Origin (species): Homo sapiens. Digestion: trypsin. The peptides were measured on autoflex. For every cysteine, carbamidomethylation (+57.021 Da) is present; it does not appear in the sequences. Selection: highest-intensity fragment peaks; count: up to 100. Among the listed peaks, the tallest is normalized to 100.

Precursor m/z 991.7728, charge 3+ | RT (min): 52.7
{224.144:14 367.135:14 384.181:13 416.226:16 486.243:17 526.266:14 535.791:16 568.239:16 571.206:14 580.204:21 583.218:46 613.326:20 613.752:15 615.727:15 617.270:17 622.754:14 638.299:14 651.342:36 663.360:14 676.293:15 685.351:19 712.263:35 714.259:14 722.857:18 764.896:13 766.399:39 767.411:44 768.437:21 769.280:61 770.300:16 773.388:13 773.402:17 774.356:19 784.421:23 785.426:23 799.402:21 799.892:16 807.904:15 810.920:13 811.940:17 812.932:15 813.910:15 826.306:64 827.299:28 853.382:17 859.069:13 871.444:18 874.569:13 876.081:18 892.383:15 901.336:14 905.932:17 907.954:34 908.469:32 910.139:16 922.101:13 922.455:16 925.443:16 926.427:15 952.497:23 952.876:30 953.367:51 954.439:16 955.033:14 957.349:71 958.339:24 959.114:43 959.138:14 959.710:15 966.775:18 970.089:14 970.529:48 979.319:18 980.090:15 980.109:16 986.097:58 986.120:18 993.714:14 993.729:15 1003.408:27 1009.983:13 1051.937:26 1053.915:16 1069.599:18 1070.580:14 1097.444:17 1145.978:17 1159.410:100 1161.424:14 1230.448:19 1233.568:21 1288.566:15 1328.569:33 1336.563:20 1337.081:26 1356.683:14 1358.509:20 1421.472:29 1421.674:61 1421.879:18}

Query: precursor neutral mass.
2972.297 Da; that is (m/z − 1.00728) times 3.

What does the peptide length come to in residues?
30 residues in total.

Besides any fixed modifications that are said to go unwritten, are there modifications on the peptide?
Yes. Modification(s): phosphorylation on S26.

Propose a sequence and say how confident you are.
TSIPTNAVSVVSSVDSAQASDMGGES[Phospho]PGSR (95%)

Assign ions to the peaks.
- y4, 416.226
- y5, 583.218
- y6, 712.263
- y7, 769.280
- y8, 826.306
- y9, 957.349
- y11, 1159.410
- y11²⁺, 580.204
- y12, 1230.448
- y12²⁺, 615.727
- y13, 1358.509
- y19²⁺, 952.876
- y21²⁺, 1051.937
- y27²⁺, 1336.563
- b7, 685.351
- b8, 784.421
- b9, 871.444
- b10, 970.529
- b11, 1069.599
- y11-H2O²⁺, 571.206
- b8-H2O, 766.399
- b10-H2O, 952.497
- parent-H3PO4³⁺, 959.114
- parent-NH3³⁺, 986.097
- b8 isotope, 785.426

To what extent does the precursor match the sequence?
From the calculated m/z, 991.7763, an error of -3.5 ppm follows.

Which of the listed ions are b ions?
b7, b8, b9, b10 and b11.

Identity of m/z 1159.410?
The m/z 1159.410 peak is y11, meaning the last 11 residues (SDMGGESPGSR), charge 1+.

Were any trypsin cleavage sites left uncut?
None present.